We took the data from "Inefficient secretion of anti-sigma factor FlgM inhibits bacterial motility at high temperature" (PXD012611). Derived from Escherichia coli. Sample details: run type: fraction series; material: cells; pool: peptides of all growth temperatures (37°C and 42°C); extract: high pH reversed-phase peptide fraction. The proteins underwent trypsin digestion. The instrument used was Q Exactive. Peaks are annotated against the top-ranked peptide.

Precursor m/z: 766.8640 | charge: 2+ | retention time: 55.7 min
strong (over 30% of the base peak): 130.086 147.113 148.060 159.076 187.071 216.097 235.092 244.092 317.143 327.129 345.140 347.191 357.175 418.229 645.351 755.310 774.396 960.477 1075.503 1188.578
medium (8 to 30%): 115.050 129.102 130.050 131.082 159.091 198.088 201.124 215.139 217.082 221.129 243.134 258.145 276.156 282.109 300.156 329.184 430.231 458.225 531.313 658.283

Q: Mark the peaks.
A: 147.113 (y1); 276.156 (y2); 347.191 (y3); 418.229 (y4); 531.313 (y5); 645.351 (y6); 774.396 (y7); 960.477 (y8); 1075.503 (y9); 1188.578 (y10); 159.076 (b2); 216.097 (b3); 345.140 (b4); 458.225 (b5); 129.102 (y1-H2O); 130.086 (y1-NH3); 258.145 (y2-H2O); 329.184 (y3-H2O); 198.088 (b3-H2O); 327.129 (b4-H2O); 131.082 (a2); 317.143 (a4); 430.231 (a5); 115.050 (internal-GG); 187.071 (internal-GE); 215.139 (internal-EL-CO); 243.134 (internal-EL); 244.092 (internal-EN); 300.156 (internal-GEL); 357.175 (internal-ENL); 159.091 (immonium W)

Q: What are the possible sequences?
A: TGGELDWENLAAEK [almost certain, 99%]